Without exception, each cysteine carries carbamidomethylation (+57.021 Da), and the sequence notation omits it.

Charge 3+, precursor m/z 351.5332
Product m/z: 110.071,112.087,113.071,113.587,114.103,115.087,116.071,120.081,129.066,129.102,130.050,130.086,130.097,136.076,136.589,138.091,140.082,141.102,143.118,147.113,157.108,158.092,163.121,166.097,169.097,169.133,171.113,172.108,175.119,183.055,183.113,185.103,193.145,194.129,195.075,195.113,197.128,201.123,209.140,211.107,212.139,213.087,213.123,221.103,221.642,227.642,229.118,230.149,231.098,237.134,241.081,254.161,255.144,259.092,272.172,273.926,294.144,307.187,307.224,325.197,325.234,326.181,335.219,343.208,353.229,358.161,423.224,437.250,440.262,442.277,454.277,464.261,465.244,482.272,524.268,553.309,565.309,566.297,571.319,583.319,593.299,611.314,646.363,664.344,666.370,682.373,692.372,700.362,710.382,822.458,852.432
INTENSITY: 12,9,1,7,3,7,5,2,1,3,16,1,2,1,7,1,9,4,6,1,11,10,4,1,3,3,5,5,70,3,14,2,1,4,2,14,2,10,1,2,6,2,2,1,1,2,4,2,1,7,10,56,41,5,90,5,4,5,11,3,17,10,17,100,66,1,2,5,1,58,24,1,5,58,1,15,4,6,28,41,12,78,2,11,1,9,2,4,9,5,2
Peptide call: RPVEEVAPR (99%)
PTMs: none; Calculated monoisotopic mass: 1051.5774 Da; Precursor error: +0.3 ppm; Explained intensity: 82%; Bonds covered: 7 of 8; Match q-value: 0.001
Ions assigned: Imm-R-NH3 = 112.09, y_2²⁺ = 136.59, int AP-CO = 141.10, int VA-CO = 143.12, y_1-H2O = 157.11, y_1-NH3 = 158.09, int AP = 169.10, int PV-CO = 169.13, int VA = 171.11, y_3²⁺ = 172.11, y_1 = 175.12, int PV = 197.13, int VE-CO = 201.12, int VE-H2O = 211.11, y_4²⁺ = 221.64, int VE = 229.12, int EE-CO = 231.10, b_2-NH3 = 237.13, int EE-H2O = 241.08, b_2 = 254.16, y_2-NH3 = 255.14, int EE = 259.09, y_2 = 272.17, y_3-H2O = 325.20, a_3 = 325.23, y_3-NH3 = 326.18, b_3-H2O = 335.22, y_3 = 343.21, b_3 = 353.23, int VEE = 358.16, y_4 = 442.28, a_4 = 454.28, b_4-H2O = 464.26, b_4-NH3 = 465.24, b_4 = 482.27, y_5-H2O = 553.31, y_5 = 571.32, a_5 = 583.32, b_5-H2O = 593.30, b_5 = 611.31, b_6-H2O = 692.37, y_6 = 700.36, b_6 = 710.38

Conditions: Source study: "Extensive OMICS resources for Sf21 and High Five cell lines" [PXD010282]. Species listed for the study: Spodoptera frugiperda and Trichoplusia ni. Proteogenomic resource study building genome assemblies and gene predictions for the insect cell lines Sf21 (Spodoptera frugiperda) and High Five (Trichoplusia ni). Deep proteomes of each cell line were acquired to validate predicted genes; there is no experimental treatment. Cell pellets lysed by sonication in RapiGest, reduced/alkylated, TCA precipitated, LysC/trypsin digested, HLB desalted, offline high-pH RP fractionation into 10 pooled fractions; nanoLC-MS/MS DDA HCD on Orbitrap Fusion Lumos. The sample: strain: Sf21; material: cells; extract: tryptic peptides, high pH reversed-phase prefractionated; method: MaxQuant Andromeda peak list, HCD FTMS. The digest was prepared with trypsin. Processing: isotope clusters collapsed and converted to charge 1; other peaks left as measured.